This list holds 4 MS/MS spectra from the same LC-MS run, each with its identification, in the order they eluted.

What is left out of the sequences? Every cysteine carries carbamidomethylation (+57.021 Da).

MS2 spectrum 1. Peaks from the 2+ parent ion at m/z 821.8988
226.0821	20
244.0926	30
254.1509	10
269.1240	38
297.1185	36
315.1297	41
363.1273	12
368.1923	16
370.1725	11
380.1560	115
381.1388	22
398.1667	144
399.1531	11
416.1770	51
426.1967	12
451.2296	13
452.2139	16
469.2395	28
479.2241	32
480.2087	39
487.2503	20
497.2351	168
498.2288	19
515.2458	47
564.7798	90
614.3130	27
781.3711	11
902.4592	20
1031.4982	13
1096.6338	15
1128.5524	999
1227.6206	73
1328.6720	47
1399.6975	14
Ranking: {"ENATVPENEEEIIR": "90%"}
Formula: C68H111N19O28
Precursor mass error: -0.9 ppm
Cleavages seen: 6 of 13
Residues whose order the peaks leave open: E1-N2, N8-R14
Peak labels: 902.4592 = y7, 1031.4982 = y8, 1128.5524 = y9, 564.7798 = y9 2+, 1227.6206 = y10, 614.3130 = y10 2+, 1328.6720 = y11, 1399.6975 = y12, 244.0926 = b2, 315.1297 = b3, 416.1770 = b4, 515.2458 = b5, 226.0821 = b2-H2O, 297.1185 = b3-H2O, 398.1667 = b4-H2O, 399.1531 = b4-NH3, 497.2351 = b5-H2O, 487.2503 = a5

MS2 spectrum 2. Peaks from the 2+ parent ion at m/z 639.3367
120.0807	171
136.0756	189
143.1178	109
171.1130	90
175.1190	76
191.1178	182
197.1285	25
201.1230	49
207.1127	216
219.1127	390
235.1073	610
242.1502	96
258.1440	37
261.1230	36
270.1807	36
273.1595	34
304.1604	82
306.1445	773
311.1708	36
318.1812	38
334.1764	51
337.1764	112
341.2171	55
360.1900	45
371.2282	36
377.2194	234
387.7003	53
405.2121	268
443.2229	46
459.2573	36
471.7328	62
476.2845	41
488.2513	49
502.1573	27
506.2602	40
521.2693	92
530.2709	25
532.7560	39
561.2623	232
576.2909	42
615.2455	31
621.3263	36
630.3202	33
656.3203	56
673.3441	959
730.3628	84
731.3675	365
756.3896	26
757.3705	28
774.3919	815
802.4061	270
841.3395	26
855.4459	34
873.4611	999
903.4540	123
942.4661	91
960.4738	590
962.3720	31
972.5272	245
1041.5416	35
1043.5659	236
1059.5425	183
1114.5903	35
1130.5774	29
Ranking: {"YAAVVTPGLCAR": "99%"}
Formula: C56H92N16O16S
Precursor mass error: -0.7 ppm
Cleavages seen: 7 of 11
Residues whose order the peaks leave open: Y1-A2, G8-A11
Peak labels: 175.1190 = y1, 576.2909 = y5, 673.3441 = y6, 337.1764 = y6 2+, 774.3919 = y7, 387.7003 = y7 2+, 873.4611 = y8, 972.5272 = y9, 1043.5659 = y10, 235.1073 = b2, 306.1445 = b3, 405.2121 = b4, 656.3203 = y6-NH3, 757.3705 = y7-NH3, 855.4459 = y8-H2O, 207.1127 = a2, 377.2194 = a4, 143.1178 = internal AV-CO, 171.1130 = internal AV, 201.1230 = internal VT, 242.1502 = internal AAV, 270.1807 = internal AVV, 341.2171 = internal AAVV, 371.2282 = internal AVVT, 136.0756 = immonium Y
Probably co-isolated: FAVGTAGLGAEER [z=2] - 219.1127 = b2, 304.1604 = y2, 318.1812 = b3, 561.2623 = y5, 731.3675 = y7, 802.4061 = y8, 903.4540 = y9, 960.4738 = y10, 1059.5425 = y11, 1130.5774 = y12

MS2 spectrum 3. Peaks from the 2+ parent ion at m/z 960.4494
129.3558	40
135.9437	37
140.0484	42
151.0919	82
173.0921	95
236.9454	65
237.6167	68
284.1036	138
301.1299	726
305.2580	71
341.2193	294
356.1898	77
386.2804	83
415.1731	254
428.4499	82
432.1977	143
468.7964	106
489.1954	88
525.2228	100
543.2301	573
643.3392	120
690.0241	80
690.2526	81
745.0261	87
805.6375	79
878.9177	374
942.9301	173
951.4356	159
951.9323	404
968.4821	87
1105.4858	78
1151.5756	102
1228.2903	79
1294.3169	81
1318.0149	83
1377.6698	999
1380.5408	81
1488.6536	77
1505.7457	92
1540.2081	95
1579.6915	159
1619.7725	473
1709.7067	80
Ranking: {"YHNQPEFDVFSQSPPK": "90%"}
Formula: C88H122N22O27
Precursor mass error: -0.4 ppm
Cleavages seen: 7 of 15
Residues whose order the peaks leave open: P5-E6, F7-F10, S11-S13, P14-K16
Peak labels: 341.2193 = y3, 643.3392 = y6, 1151.5756 = y10, 1377.6698 = y12, 1619.7725 = y14, 878.9177 = y15 2+, 301.1299 = b2, 415.1731 = b3, 543.2301 = b4, 1579.6915 = b13, 525.2228 = b4-H2O, 951.9323 = precursor-NH3 2+, 489.1954 = internal PEFD

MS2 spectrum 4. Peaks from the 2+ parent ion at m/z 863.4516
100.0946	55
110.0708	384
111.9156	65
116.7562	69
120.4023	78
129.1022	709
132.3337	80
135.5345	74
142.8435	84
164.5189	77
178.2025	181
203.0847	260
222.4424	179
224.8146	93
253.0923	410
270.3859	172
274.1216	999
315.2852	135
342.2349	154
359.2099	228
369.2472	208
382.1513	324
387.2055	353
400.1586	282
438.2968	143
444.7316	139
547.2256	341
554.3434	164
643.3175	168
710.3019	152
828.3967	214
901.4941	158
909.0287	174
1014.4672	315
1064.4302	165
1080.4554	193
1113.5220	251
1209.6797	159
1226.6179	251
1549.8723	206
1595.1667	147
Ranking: {"MAALILVADNAGGSHASK": "90%"}
Formula: C73H124N22O24S
Precursor mass error: +0.4 ppm
Cleavages seen: 8 of 17
Residues whose order the peaks leave open: M1-A2, A8-D9, N10-A11, G12-K18
Peak labels: 643.3175 = y7, 828.3967 = y9, 1014.4672 = y11, 1113.5220 = y12, 1226.6179 = y13, 203.0847 = b2, 274.1216 = b3, 387.2055 = b4, 129.1022 = y1-H2O, 359.2099 = a4, 369.2472 = internal AALI, 110.0708 = immonium H

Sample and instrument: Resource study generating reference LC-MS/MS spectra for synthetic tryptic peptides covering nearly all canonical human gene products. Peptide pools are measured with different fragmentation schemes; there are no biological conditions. The sample: run type: standard. The fragments were produced by HCD. The peptides are synthetic standards.